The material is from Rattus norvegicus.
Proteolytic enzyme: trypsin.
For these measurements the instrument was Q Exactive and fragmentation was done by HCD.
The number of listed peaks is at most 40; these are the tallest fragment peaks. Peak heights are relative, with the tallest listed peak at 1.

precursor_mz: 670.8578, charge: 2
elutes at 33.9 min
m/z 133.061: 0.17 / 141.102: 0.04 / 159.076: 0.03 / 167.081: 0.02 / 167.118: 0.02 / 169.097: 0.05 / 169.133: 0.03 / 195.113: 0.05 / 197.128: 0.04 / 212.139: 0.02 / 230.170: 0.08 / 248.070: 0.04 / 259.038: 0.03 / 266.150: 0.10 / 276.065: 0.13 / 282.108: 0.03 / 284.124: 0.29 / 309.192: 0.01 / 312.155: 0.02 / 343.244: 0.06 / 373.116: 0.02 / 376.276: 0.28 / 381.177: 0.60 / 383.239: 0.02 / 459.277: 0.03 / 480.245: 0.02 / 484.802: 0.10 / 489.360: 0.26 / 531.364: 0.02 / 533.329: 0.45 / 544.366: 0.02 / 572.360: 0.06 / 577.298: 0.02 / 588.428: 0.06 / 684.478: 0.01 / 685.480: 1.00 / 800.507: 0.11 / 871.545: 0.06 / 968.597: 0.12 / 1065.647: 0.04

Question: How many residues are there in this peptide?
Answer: Number of residues: 10.

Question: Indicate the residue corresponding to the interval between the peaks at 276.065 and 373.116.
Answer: Subtraction gives 97.051, which matches the residue mass of proline (P) (97.053).

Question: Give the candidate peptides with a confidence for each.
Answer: DC(cam)PPADPVIK(tmt) 99%

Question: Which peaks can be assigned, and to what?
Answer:
  376.28 y1
  489.36 y2
  588.43 y3
  685.48 y4
  800.51 y5
  871.55 y6
  968.60 y7
  484.80 y7++
  1065.65 y8
  533.33 y8++
  276.07 b2
  373.12 b3
  248.07 a2
  141.10 int. PA-CO
  167.12 int. PP-CO
  169.10 int. PA
  169.13 int. PV-CO
  195.11 int. PP
  197.13 int. PV
  266.15 int. PPA
  284.12 int. PAD
  312.16 int. DPV
  381.18 int. PPAD
  480.25 int. PADPV
  577.30 int. PPADPV
  230.17 tag ion